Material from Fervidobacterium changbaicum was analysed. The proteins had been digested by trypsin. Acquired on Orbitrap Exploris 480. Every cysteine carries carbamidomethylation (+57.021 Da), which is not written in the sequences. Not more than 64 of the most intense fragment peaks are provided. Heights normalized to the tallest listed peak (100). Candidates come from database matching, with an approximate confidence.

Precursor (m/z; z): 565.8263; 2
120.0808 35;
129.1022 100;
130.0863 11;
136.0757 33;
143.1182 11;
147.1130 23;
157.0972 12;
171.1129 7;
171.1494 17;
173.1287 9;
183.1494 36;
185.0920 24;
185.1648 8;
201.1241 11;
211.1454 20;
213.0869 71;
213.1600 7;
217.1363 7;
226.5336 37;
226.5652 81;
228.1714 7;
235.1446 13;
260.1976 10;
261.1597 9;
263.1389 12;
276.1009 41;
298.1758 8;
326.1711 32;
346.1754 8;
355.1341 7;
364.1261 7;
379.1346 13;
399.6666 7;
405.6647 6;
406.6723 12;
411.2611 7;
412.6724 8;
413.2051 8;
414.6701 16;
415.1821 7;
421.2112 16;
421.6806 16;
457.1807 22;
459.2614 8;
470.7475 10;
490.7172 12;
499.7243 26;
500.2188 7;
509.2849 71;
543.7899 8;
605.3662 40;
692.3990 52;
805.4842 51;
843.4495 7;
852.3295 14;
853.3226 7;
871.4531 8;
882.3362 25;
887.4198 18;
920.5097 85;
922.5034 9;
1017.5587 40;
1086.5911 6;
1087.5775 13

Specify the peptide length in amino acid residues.
The peptide has 10 residues.

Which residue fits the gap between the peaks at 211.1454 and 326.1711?
The match is aspartate (D): gap 115.0257, residue mass 115.0269.

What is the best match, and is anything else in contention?
1) IPDISPTFLK | 99%

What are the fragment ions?
m/z 129.1022: y1-H2O+
m/z 920.5097: y8+
m/z 509.2849: y9++
m/z 692.3990: y6+
m/z 805.4842: y7+
m/z 605.3662: y5+
m/z 1017.5587: y9+
m/z 183.1494: a2+
m/z 120.0808: Imm-F
m/z 326.1711: b3+
m/z 147.1130: y1+
m/z 211.1454: b2+
m/z 130.0863: y1-NH3+
m/z 260.1976: y2+
m/z 871.4531: b8+
m/z 413.2051: int PDIS
m/z 346.1754: int PTF
m/z 298.1758: a3+
m/z 459.2614: int PTFL

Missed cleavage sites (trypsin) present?
Zero missed sites.

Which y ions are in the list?
y1, y2, y5, y6, y7, y8 and y9.